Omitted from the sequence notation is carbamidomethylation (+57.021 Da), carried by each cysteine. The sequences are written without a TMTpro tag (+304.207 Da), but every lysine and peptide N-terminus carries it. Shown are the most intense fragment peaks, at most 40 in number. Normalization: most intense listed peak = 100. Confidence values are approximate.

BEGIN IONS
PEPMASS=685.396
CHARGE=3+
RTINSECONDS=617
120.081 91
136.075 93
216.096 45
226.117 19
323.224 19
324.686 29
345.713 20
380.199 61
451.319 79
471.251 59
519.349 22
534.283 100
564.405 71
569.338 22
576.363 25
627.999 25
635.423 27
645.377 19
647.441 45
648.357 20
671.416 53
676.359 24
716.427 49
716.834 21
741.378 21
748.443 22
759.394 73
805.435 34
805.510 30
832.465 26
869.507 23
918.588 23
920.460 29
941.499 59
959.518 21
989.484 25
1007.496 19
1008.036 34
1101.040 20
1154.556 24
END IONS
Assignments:
  451.319 y1 +K
  564.405 y2 +I
  869.507 y5 +SAM(ox)
  534.283 b2 +ND
  759.394 b4 +PQ
  959.518 b6 +LS
  647.441 y3-CH4SO
  805.510 y5-CH4SO
  918.588 y6-CH4SO
  741.378 b4-H2O
  941.499 b6-H2O
Shortlist:
  NDPQLSLISAM(ox)IK (99%)
Chemical formula: C78[13C]14H158N18[15N]4O27S | Monoisotopic mass: 2053.1739 Da | Share of listed intensity explained: 36% | Cleavages seen: 6 of 12 | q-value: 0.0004 | Protein: Signal transducing adapter molecule 1 (STAM, Q92783) | Protein positions: 121-133 | Species: Homo sapiens | Order taken from the database: N1-D2, P3-Q4, L5-S6, S9-M11

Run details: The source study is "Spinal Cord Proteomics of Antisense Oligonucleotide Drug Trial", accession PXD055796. This sample is of Homo sapiens origin. The sample: run type: fraction series; material: spinal cord tissue; extract: high-pH reversed-phase peptide fraction; fraction: 05. Digestion protease: trypsin. The spectra come from Orbitrap Astral, and fragmentation was by HCD.